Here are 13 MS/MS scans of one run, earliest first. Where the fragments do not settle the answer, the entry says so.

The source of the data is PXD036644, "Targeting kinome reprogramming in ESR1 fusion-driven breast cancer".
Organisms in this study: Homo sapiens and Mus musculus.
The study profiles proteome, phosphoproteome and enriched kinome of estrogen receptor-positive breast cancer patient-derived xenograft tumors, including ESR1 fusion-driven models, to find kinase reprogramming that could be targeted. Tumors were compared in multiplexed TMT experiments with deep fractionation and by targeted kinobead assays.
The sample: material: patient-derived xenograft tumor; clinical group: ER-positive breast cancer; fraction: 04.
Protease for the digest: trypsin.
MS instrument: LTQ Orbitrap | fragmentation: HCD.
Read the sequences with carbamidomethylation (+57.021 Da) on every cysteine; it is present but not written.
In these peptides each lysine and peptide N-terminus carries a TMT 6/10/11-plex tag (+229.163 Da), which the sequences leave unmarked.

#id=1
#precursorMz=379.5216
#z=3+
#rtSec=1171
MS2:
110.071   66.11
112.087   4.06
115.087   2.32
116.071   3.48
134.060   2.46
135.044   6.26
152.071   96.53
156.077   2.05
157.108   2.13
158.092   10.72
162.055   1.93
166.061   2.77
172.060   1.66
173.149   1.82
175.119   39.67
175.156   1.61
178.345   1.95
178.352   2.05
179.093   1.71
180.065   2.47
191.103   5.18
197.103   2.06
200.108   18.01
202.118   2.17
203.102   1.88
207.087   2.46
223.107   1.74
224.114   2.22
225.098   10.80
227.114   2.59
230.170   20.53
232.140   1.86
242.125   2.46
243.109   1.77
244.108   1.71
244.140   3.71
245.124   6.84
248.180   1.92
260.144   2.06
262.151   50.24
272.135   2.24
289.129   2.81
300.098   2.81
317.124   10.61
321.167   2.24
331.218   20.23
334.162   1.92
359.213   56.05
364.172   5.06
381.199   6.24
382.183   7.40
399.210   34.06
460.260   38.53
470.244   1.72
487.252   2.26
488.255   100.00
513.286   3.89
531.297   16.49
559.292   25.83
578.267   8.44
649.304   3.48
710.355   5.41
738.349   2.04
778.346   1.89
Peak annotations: no ion series assigned
Putative IDs: unidentified
Observed mass: 1135.543 Da

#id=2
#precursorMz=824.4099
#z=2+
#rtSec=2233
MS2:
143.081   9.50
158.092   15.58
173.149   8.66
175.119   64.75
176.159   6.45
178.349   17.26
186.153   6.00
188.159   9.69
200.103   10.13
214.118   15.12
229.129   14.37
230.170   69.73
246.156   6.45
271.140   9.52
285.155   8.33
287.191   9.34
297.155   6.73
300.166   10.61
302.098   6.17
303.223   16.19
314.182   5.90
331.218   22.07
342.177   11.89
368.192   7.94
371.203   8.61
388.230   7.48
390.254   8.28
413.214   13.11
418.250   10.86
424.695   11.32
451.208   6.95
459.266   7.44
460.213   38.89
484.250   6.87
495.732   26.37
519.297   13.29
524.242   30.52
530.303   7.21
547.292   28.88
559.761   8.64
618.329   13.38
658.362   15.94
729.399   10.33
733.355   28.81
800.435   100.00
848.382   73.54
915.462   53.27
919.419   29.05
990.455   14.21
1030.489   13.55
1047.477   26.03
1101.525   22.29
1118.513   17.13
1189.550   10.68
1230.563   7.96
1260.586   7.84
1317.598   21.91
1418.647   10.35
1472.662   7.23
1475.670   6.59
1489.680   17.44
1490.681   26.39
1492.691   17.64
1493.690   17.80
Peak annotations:
175.119,y1 +R
246.156,y2 +A
388.230,y4 +AA
459.266,y5 +A
530.303,y6 +A
658.362,y8 +GA
729.399,y9 +A
800.435,y10 +A
915.462,y11 +D
1030.489,y12 +D
1101.525,y13 +A
1230.563,y14 +E
1317.598,y15 +S
331.218,b1 +T
418.250,b2 +S
547.292,b3 +E
618.329,b4 +A
733.355,b5 +D
848.382,b6 +D
919.419,b7 +A
990.455,b8 +A
1047.477,b9 +G
1118.513,b10 +A
1189.550,b11 +A
1260.586,b12 +A
158.092,y1-NH3
229.129,y2-NH3
300.166,y3-NH3
371.203,y4-NH3
303.223,a1
390.254,a2
519.297,a3
143.081,int. AA
200.103,int. AAG
214.118,int. AAA
271.140,int. AAGA
285.155,int. AAAA
302.098,int. ADD
230.170,intact tag
Putative IDs:
1. TSEADDAAGAAAAAAR	near certain, 99%
Observed mass: 1646.805 Da; Residues whose order the peaks leave open: none

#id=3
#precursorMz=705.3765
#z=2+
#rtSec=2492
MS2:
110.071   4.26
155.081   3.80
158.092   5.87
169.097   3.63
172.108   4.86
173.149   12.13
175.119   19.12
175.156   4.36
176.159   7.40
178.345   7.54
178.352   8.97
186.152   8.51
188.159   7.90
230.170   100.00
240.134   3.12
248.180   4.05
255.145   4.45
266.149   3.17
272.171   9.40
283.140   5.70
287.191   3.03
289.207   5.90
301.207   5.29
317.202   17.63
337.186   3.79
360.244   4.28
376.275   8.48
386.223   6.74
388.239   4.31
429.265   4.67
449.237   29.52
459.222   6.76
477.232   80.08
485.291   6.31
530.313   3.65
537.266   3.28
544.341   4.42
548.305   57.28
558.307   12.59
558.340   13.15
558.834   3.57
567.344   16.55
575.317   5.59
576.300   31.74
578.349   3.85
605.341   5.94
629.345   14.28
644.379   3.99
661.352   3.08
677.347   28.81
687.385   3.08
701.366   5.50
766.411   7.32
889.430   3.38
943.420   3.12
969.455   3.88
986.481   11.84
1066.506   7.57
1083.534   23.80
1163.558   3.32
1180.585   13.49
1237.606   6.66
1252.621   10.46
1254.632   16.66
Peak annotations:
175.119,y1 +R
701.366,y6
889.430,y8 +GM
986.481,y9 +P
1083.534,y10 +P
578.349,b4
766.411,b6 +MG
158.092,y1-NH3
969.455,y9-NH3
1066.506,y10-NH3
230.170,intact tag
Putative IDs:
1. PPPGMGLNQNR	very likely, 90%
Observed mass: 1408.738 Da; Peptide ends: one end was not made by the enzyme; Residues whose order the peaks leave open: L7-N10

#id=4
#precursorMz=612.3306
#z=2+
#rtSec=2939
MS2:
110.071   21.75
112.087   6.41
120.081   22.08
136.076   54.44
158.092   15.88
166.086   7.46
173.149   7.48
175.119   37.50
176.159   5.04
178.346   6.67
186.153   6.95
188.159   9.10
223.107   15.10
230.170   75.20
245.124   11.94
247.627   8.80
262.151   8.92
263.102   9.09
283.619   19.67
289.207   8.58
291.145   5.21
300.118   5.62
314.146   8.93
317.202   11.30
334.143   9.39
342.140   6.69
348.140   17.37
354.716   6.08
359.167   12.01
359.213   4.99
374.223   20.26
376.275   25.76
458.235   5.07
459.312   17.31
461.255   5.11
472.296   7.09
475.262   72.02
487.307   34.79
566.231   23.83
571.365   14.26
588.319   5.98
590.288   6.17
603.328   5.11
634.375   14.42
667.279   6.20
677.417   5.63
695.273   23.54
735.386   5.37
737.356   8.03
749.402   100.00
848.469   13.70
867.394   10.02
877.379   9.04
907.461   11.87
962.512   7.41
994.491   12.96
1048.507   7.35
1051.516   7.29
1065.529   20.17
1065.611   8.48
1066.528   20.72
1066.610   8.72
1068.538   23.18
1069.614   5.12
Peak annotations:
175.119,y1 +R
262.151,y2 +S
475.262,y4 +VN
590.288,y5 +D
737.356,y6 +F
907.461,y8 +GI
317.202,b1 +S
374.223,b2 +G
487.307,b3 +I
634.375,b4 +F
749.402,b5 +D
848.469,b6 +V
962.512,b7 +N
158.092,y1-NH3
245.124,y2-NH3
359.167,y3-NH3
458.235,y4-NH3
289.207,a1
459.312,a3
603.328,precursor-H2O(2+)
263.102,int. FD
112.087,immonium R-NH3
120.081,immonium F
230.170,intact tag
Putative IDs:
1. SGIFDVNSR	near certain, 99%
Observed mass: 1222.647 Da; Peptide ends: one end was not made by the enzyme; Residues whose order the peaks leave open: none

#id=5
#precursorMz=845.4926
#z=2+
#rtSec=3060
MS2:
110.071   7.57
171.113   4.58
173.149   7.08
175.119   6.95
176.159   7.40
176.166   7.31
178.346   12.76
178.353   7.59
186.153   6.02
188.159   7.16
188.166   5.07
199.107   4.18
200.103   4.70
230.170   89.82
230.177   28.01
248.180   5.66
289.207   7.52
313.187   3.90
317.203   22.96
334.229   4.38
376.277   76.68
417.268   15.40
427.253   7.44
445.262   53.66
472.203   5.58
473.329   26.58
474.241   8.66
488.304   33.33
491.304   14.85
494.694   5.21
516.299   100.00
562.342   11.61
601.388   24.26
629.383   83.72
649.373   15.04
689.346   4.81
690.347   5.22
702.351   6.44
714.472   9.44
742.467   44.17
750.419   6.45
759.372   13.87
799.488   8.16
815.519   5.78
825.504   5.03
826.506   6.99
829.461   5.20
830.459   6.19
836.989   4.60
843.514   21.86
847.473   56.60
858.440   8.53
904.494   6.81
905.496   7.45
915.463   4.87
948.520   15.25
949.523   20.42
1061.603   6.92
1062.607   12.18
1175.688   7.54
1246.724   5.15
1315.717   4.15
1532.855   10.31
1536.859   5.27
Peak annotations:
376.277,y1 +K
491.304,y2 +D
562.342,y3 +A
649.373,y4 +S
750.419,y5 +T
847.473,y6 +P
948.520,y7 +T
1061.603,y8 +L
317.203,b1 +S
445.262,b2 +Q
516.299,b3 +A
629.383,b4 +L
742.467,b5 +L
843.514,b6 +T
829.461,y6-H2O
427.253,b2-H2O
825.504,b6-H2O
289.207,a1
417.268,a2
488.304,a3
601.388,a4
714.472,a5
815.519,a6
171.113,int. TP-CO
199.107,int. TP
200.103,int. QA
313.187,int. QAL
472.203,int. PTSAD
230.170,intact tag
Putative IDs:
1. SQALLTPTSADK	near certain, 99%
Observed mass: 1688.971 Da; Peptide ends: one end was not made by the enzyme; Residues whose order the peaks leave open: none

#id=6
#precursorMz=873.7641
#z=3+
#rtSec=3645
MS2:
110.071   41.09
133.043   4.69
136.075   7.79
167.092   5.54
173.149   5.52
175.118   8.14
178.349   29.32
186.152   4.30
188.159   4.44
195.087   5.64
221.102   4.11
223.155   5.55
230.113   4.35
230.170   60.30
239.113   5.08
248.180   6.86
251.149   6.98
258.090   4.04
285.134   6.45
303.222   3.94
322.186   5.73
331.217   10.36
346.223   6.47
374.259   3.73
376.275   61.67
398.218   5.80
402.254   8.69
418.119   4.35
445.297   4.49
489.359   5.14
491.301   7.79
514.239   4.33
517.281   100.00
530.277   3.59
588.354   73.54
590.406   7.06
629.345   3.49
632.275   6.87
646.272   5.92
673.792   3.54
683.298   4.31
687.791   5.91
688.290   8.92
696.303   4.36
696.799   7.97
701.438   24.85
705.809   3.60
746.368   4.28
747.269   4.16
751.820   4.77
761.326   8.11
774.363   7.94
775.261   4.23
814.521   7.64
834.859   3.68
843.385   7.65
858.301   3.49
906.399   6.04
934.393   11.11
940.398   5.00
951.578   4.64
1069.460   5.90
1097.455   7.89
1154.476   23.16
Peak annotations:
376.275,y1 +K
491.301,y2 +D
588.354,y3 +P
701.438,y4 +L
814.521,y5 +L
951.578,y6 +H
331.217,b1 +T
402.254,b2 +A
517.281,b3 +D
774.363,b5 +PC
934.393,b6 +C
1097.455,b7 +Y
1154.476,b8 +G
646.272,b9(2+) +H
696.799,b10(2+) +T
687.791,b10-H2O(2+)
751.820,b11-H2O(2+)
303.222,a1
374.259,a2
746.368,a5
906.399,a6
1069.460,a7
167.092,int. GH-CO
195.087,int. GH
221.102,int. HT-H2O
223.155,int. HL-CO
230.113,int. TQ
239.113,int. HT
251.149,int. HL
258.090,int. PC
285.134,int. FH
398.218,int. FHL
418.119,int. PCC
514.239,int. HTQF
775.261,int. PCCYGH
110.071,immonium H
133.043,immonium C(cam)
136.075,immonium Y
230.170,intact tag
688.290,b10-H2O(2+)+i
Putative IDs:
1. TADPCCYGHTQFHLLPDK selected as M+1	likely, 65%
2. TADPCCYGHTQ[Deamidated]FHLLPDK	long shot, 25%
A deamidated peptide is hard to tell from a heavier isotope of the unmodified one.
Observed mass: 2618.270 Da (M+1 peak)

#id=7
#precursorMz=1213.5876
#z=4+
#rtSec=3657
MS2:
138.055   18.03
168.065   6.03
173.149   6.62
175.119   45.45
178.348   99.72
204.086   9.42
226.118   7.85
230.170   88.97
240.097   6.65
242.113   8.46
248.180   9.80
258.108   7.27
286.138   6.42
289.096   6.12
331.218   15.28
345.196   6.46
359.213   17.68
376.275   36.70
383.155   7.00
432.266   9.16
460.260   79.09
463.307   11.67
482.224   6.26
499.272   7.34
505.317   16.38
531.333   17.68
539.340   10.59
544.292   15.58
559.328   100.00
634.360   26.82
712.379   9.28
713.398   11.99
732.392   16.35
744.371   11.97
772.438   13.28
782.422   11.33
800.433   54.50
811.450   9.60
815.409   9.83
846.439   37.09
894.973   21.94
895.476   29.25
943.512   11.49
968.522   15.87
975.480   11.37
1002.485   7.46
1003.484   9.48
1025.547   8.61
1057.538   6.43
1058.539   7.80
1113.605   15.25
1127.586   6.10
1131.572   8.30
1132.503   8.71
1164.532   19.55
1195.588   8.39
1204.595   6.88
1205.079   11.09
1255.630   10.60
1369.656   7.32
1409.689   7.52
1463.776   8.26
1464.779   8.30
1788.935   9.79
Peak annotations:
376.275,y1 +K
505.317,y2 +E
634.360,y3 +E
846.439,y5 +PD
975.480,y6 +E
1463.776,y8 +MK
732.392,y8(2+)
1788.935,y11 +PLD
894.973,y11(2+)
1002.485,y23(3+)
331.218,b1 +T
460.260,b2 +E
559.328,b3 +V
713.398,b5 +PG
800.433,b6 +S
968.522,b8 +PA
1025.547,b9 +G
1255.630,b11 +TE
782.422,b6-H2O
432.266,a2
531.333,a3
772.438,a6
226.118,int. PAG
240.097,int. QE-H2O
242.113,int. PGS
258.108,int. QE
289.096,int. CQ
943.512,int. PLDMKE
230.170,intact tag
895.476,y11(2+)+i
1464.779,y8+i
Putative IDs:
1. TEVPGSPAGTEGNCQEATGP[Oxidation]STVDTQNEPLDMKEPDEEK selected as M+3	very likely, 90%
Observed mass: 4850.321 Da (M+3 peak); Residues whose order the peaks leave open: P4-G5, P7-A8, T10-E11, G12-E16, A17-E28, P29-D31, M32-K33, P35-D36

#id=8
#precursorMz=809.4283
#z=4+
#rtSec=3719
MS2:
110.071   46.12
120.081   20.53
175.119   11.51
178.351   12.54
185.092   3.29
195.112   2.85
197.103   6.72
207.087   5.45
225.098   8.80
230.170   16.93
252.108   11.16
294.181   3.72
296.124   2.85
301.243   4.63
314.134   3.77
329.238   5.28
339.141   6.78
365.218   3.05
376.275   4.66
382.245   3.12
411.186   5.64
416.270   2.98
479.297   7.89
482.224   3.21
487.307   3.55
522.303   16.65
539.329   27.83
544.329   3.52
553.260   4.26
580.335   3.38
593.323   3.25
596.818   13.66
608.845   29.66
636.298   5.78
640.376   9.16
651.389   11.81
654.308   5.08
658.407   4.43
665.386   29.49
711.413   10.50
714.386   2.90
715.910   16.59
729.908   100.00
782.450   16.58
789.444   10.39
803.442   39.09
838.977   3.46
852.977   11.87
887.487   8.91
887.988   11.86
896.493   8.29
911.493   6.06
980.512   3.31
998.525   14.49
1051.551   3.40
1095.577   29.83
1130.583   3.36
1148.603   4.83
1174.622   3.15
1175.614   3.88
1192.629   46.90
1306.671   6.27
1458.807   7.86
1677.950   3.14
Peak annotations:
175.119,y1 +R
539.329,y5
640.376,y6 +T
711.413,y7 +A
782.450,y8 +A
911.493,y9 +E
998.525,y10 +S
1095.577,y11 +P
1192.629,y12 +P
596.818,y12(2+)
1306.671,y13 +N
329.238,b1 +V
416.270,b2 +S
487.307,b3 +A
544.329,b4 +G
580.335,b10(2+)
608.845,b11(2+) +G
665.386,b12(2+) +L
1458.807,b13 +E
729.908,b13(2+)
803.442,b14(2+) +F
852.977,b15(2+) +V
896.493,b16(2+) +S
522.303,y5-NH3
980.512,y10-H2O
1174.622,y12-H2O
887.487,b16-H2O(2+)
301.243,a1
185.092,int. PS
195.112,int. PP
197.103,int. SH-CO
207.087,int. SH-H2O
225.098,int. SH
252.108,int. HN
294.181,int. PPV
296.124,int. PSE-H2O
314.134,int. PSE
339.141,int. SHN
365.218,int. PPVA
411.186,int. PPSE
482.224,int. PPSEA
553.260,int. PPSEAA
110.071,immonium H
120.081,immonium F
230.170,intact tag
887.988,b16-H2O(2+)+i
Putative IDs:
1. VSAGR[Dimethyl]GSISSGLEFVSHNPPSEAATPPVAR	likely, 80%
2. none of these	long shot, 20%
Observed mass: 3233.684 Da

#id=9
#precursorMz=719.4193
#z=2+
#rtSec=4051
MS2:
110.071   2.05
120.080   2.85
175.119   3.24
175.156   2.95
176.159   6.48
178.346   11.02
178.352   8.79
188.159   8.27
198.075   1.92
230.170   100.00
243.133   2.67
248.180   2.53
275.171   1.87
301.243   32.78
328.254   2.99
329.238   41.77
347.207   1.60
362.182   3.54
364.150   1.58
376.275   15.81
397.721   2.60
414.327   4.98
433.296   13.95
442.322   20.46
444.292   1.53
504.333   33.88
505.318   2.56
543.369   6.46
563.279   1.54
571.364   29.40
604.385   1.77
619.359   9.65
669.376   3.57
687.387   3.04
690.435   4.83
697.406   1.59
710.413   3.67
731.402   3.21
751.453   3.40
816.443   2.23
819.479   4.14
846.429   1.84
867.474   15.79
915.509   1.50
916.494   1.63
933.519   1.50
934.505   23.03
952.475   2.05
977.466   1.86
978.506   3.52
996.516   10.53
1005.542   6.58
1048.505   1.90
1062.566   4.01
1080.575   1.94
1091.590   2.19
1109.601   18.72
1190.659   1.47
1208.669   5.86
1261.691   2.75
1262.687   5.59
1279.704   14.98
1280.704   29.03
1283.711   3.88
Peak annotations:
376.275,y1 +K
433.296,y2 +G
504.333,y3 +A
619.359,y4 +D
867.474,y6 +FT
996.516,y7 +E
1109.601,y8 +L
329.238,b1 +V
442.322,b2 +L
571.364,b3 +E
819.479,b5 +FT
934.505,b6 +D
1005.542,b7 +A
1062.566,b8 +G
978.506,y7-H2O
1091.590,y8-H2O
916.494,b6-H2O
301.243,a1
414.327,a2
543.369,a3
710.413,precursor-H2O(2+)
243.133,int. LE
364.150,int. FTD
120.080,immonium F
230.170,intact tag
Putative IDs:
1. VLEFTDAGK	near certain, 99%
Observed mass: 1436.824 Da; Peptide ends: one end was not made by the enzyme; Residues whose order the peaks leave open: F4-T5

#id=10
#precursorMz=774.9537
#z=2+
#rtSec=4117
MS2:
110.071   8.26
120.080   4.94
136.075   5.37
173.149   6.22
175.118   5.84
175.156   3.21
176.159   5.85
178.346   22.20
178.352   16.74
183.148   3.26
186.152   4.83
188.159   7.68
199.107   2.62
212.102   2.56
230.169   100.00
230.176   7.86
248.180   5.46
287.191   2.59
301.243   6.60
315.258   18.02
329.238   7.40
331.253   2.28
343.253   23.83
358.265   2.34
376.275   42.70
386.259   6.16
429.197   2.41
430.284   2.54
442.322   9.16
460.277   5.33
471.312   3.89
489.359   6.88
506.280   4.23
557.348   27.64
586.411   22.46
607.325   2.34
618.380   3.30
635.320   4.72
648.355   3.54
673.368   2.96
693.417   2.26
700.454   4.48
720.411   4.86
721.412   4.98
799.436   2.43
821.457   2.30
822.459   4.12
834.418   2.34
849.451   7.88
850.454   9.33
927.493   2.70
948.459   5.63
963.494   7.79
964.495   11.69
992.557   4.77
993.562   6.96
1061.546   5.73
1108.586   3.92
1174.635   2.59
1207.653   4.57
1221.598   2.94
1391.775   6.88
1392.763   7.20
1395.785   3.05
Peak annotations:
376.275,y1 +K
489.359,y2 +L
586.411,y3 +P
700.454,y4 +N
992.557,y6 +YE
343.253,b1 +I
442.322,b2 +V
557.348,b3 +D
720.411,b4 +Y
849.451,b5 +E
963.494,b6 +N
358.265,y1-H2O
315.258,a1
821.457,a5
136.075,immonium Y
230.169,intact tag
Putative IDs:
1. IVDYENPLK	near certain, 99%
Observed mass: 1547.893 Da; Peptide ends: one end was not made by the enzyme; Residues whose order the peaks leave open: none

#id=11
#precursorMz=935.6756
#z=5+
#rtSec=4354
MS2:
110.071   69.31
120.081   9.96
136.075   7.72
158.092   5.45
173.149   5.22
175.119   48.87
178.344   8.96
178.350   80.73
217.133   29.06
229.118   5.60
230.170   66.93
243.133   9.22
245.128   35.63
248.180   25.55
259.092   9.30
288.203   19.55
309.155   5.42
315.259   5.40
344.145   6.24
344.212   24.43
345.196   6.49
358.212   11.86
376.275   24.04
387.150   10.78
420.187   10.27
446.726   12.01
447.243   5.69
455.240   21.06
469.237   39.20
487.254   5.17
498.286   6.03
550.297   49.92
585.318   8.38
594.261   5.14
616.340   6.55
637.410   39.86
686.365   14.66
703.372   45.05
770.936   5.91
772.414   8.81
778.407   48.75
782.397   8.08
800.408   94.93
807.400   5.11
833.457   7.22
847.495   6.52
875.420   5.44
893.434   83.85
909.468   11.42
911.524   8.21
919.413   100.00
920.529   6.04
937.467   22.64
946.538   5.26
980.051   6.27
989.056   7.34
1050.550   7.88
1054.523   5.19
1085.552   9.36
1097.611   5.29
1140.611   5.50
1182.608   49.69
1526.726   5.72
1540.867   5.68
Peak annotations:
175.119,y1 +R
616.340,y6
703.372,y7 +S
875.420,y9 +GD
1085.552,y11 +PL
1182.608,y12 +P
344.212,b1 +N
498.286,b3 +PG
585.318,b4 +S
686.365,b5 +T
800.408,b6 +N
937.467,b7 +H
469.237,b7(2+)
1050.550,b8 +I
158.092,y1-NH3
358.212,y3-NH3
980.051,y17-NH3(2+)
782.397,b6-H2O
772.414,a6
909.468,a7
217.133,int. PF-CO
243.133,int. LE
245.128,int. PF
259.092,int. EE
487.254,int. PFLE
594.261,int. PGSTNH
110.071,immonium H
120.081,immonium F
230.170,intact tag
Putative IDs:
1. NPGSTNHIPFLEESPCGSQISSEHSVIKPPLGDSPGSLSR selected as M+1	likely, 80%
2. NPGSTNHIPFLEESPCGSQ[Deamidated]ISSEHSVIKPPLGDSPGSLSR	long shot, 10%
A deamidated peptide is hard to tell from a heavier isotope of the unmodified one.
Observed mass: 4673.342 Da (M+1 peak)

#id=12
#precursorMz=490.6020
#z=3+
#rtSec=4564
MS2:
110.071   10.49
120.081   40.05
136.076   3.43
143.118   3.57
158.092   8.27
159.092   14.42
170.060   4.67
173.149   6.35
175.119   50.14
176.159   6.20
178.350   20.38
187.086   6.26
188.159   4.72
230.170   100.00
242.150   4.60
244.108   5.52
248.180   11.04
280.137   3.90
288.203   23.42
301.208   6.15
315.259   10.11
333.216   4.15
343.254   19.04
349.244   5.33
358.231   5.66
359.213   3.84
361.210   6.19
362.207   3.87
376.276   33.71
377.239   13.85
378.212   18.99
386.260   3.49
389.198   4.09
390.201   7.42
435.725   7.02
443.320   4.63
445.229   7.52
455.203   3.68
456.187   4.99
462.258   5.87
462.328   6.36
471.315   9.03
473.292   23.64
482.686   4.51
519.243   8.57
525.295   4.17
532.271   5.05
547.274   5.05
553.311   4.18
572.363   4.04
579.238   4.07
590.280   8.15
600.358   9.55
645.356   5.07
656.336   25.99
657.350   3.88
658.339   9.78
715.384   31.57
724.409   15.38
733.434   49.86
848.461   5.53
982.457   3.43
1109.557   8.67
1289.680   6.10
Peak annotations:
175.119,y1 +R
733.434,y6
435.725,y7(2+) +D[Cation:Na]
301.208,b1 +A
358.231,b2 +G
471.315,b3 +L
600.358,b4 +E
158.092,y1-NH3
982.457,y8-NH3
443.320,a3
572.363,a4
120.081,immonium F
230.170,intact tag
Putative IDs:
1. AGLEDLQVAFR and a sodium ion in place of a proton (+21.982 Da), position not fixed by the fragments	very likely, 90%
Observed mass: 1468.784 Da

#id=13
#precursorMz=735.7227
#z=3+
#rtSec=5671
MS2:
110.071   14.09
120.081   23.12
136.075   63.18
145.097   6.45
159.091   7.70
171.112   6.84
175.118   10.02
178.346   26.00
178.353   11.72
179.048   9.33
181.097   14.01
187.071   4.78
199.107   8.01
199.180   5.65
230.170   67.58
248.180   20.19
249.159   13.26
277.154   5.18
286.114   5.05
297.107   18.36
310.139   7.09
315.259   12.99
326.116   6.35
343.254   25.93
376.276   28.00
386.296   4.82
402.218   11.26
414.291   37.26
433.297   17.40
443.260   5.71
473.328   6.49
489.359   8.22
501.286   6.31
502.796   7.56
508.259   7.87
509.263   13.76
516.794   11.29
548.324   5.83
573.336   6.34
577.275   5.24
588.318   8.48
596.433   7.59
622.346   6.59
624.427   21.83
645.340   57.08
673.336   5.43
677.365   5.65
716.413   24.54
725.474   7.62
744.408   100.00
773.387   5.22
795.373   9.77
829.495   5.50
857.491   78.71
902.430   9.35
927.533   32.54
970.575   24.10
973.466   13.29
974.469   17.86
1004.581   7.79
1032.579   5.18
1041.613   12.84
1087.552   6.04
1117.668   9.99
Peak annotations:
297.107,y2 +YD
402.218,b2 +GD
501.286,b3 +V
588.318,b4 +S
645.340,b5 +G
744.408,b6 +V
857.491,b7 +L
970.575,b8 +I
1041.613,b9 +A
716.413,a6
829.495,a7
286.114,int. NGN
136.075,immonium Y
230.170,intact tag
Putative IDs:
1. GDVSGVLIAGGENGNIILYD	very likely, 90%
Observed mass: 2204.146 Da; Peptide ends: one end was not made by the enzyme; Residues whose order the peaks leave open: G1-D2, G10-L18, Y19-D20